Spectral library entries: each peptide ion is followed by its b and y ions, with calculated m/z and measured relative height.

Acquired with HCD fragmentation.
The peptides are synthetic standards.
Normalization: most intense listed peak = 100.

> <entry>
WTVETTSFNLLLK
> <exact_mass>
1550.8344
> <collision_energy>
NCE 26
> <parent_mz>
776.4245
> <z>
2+
#mass/charge	I(rel)	annotation
147.113	14	y1
260.197	19	y2
288.134	61	b2
373.281	11	y3
387.203	7	b3
486.365	5	y4
516.245	17	b4
600.408	12	y5
617.293	3	b5
632.861	3	y11^2+
747.476	20	y6
834.508	45	y7
935.556	55	y8
1036.604	90	y9
1066.484	1	b9
1165.646	96	y10
1179.568	2	b10
1264.715	100	y11
1365.762	27	y12

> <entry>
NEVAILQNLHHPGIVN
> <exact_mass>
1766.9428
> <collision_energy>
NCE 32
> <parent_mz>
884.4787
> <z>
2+
#mass/charge	I(rel)	annotation
133.061	2	y1
232.129	3	y2
244.093	95	b2
343.161	93	b3
414.198	100	b4
499.287	50	y5
527.282	30	b5
621.341	5	y11^2+
636.346	26	y6
640.366	7	b6
677.883	7	y12^2+
712.376	10	b13^2+
713.402	9	y13^2+
762.936	12	y14^2+
768.425	2	b7
768.918	15	b14^2+
773.405	19	y7
818.452	10	b15^2+
882.468	5	b8
886.489	10	y8
995.552	6	b9
1000.532	22	y9
1128.591	21	y10
1132.611	7	b10
1241.675	68	y11
1269.670	14	b11
1354.759	21	y12
1425.796	30	y13
1524.865	5	y14

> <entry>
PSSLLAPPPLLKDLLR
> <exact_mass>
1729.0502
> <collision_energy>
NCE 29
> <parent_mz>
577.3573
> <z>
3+
#mass/charge	I(rel)	annotation
175.119	3	y1
185.092	9	b2
272.124	7	b3
379.250	1	y6^2+
385.208	10	b4
401.287	2	y3
484.319	5	y8^2+
498.292	8	b5
516.314	3	y4
532.845	18	y9^2+
569.329	15	b6
581.371	100	y10^2+
616.890	38	y11^2+
644.409	3	y5
666.382	2	b7
673.432	15	y12^2+
729.974	4	y13^2+
757.493	3	y6
773.490	11	y14^2+
817.006	7	y15^2+
870.577	1	y7
967.630	9	y8
1064.683	9	y9
1161.735	7	y10
1232.772	2	y11

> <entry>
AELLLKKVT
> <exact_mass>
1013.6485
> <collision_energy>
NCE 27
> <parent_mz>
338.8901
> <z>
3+
#mass/charge	I(rel)	annotation
120.066	48	y1
201.087	37	b2
219.134	7	y2
238.166	1	y4^2+
294.708	15	y5^2+
314.171	12	b3
347.229	34	y3
351.250	54	y6^2+
407.792	100	y7^2+
427.255	3	b4
472.313	76	y8^2+
475.324	56	y4
588.408	73	y5
701.492	40	y6

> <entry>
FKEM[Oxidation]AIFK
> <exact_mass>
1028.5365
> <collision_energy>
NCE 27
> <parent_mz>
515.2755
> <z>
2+
#mass/charge	I(rel)	annotation
147.113	22	y1
276.171	31	b2
294.181	28	y2
312.147	1	b5^2+
368.689	1	b6^2+
405.213	7	b3
407.265	4	y3
441.741	60	y7^2+
478.302	6	y4
552.249	2	b4
623.286	5	b5
625.338	12	y5
736.370	25	b6
754.380	100	y6
882.475	9	y7
883.438	14	b7

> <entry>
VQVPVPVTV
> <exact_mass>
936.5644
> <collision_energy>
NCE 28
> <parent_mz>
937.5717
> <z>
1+
#mass/charge	I(rel)	annotation
219.134	11	y2
228.134	29	b2
318.202	1	y3
327.203	31	b3
415.255	100	y4
424.255	20	b4
514.324	2	y5
523.324	22	b5
611.376	62	y6
620.377	4	b6
710.445	10	y7
719.445	7	b7
820.493	3	b8

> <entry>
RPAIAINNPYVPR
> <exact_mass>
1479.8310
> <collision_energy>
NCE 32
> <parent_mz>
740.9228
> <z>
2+
#mass/charge	I(rel)	annotation
175.119	42	y1
272.172	55	y2
325.198	8	b3
425.748	49	b8^2+
474.275	19	b9^2+
622.404	8	b6
631.356	25	y5
736.446	13	b7
745.399	7	y6
850.489	71	b8
859.442	15	y7
972.526	13	y8
1043.563	26	y9
1110.605	25	b10
1156.647	17	y10
1209.674	35	b11
1227.684	16	y11
1324.737	100	y12

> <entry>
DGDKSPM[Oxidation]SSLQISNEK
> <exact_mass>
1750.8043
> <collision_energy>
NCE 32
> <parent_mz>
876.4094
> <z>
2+
#mass/charge	I(rel)	annotation
147.113	13	y1
173.056	5	b2
276.155	13	y2
288.083	12	b3
390.198	15	y3
416.178	37	b4
477.230	64	y4
503.210	100	b5
581.756	2	b11^2+
590.314	29	y5
600.262	2	b6
625.308	18	y11^2+
638.298	2	b12^2+
668.824	4	y12^2+
718.373	20	y6
732.872	18	y13^2+
747.298	7	b7
790.385	5	y14^2+
803.357	8	b15^2+
818.896	13	y15^2+
831.457	13	y7
834.330	2	b8
918.489	13	y8
921.362	2	b9
1005.521	21	y9
1034.446	5	b10
1152.557	5	y10
1162.505	7	b11
1249.609	67	y11
1275.589	7	b12
1336.641	25	y12
1362.621	2	b13
1476.663	3	b14
1605.706	2	b15

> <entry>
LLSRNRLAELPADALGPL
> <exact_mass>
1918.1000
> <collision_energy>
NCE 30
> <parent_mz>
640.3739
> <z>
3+
#mass/charge	I(rel)	annotation
132.102	1	y1
227.175	1	b2
229.155	100	y2
286.176	34	y3
370.730	1	b6^2+
399.260	2	y4
462.791	1	b8^2+
470.297	1	y5
470.309	1	b4
527.312	3	b9^2+
583.854	5	b10^2+
584.352	3	b5
632.380	1	b11^2+
667.899	2	b12^2+
725.407	57	y14^2+
725.412	57	b13^2+
740.453	1	b6
753.414	1	y8
760.931	43	b14^2+
817.473	41	b15^2+
845.984	86	b16^2+
846.973	38	y16^2+
1053.616	1	b9